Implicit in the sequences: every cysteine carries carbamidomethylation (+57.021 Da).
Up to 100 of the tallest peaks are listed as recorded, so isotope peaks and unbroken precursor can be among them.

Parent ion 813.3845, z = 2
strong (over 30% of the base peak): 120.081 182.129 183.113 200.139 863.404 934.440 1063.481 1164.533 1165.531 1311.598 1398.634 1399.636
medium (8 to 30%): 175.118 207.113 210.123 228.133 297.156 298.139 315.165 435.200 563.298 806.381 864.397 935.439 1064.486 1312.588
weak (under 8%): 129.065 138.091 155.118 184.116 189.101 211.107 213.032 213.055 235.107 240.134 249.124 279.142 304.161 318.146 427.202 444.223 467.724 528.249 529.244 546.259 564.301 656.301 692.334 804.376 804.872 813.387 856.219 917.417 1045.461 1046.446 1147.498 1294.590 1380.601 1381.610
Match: QVSFSE(me)AGNEKMER
Assignment confidence: doubtful
Competing matches: none in contention
What each peak is: 200.139 a2, 1398.634 y12, 934.440 b9, 1164.533 y10, 863.404 y7, 120.081 immonium F, 1399.636 y12 13C, 1063.481 b10, 1311.598 y11, 1165.531 y10 13C, 210.123 b2-H2O, 297.156 b3-H2O, 175.118 y1, 207.113 int SF-CO, 228.133 b2, 563.298 y4, 935.439 b9 13C, 1064.486 b10 13C, 435.200 y3, 298.139 b3-NH3, 806.381 y6, 315.165 b3, 804.376 precursor-H2O^2, 804.872 precursor-H2O^2 13C, 1380.601 y12-H2O, 1045.461 b10-H2O, 235.107 int SF, 692.334 b6, 813.387 precursor^2, 1147.498 y10-NH3, 1046.446 b10-NH3, 211.107 b2-NH3, 656.301 y11^2, 304.161 y2, 1294.590 y11-NH3, 467.724 y8^2, 1381.610 y12-H2O 13C, 564.301 y4 13C, 129.065 int AG, 444.223 b4-H2O

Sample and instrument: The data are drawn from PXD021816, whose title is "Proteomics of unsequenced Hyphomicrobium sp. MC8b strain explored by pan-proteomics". Sample organism: Hyphomicrobium sp. MC8b. Sample details: strain: MC8b; material: cells; medium: mineral minimal medium; time: exponential phase; genome: PRJEB40967. Enzymatic digestion was performed using trypsin. What were the spectra measured on? Q Exactive HF.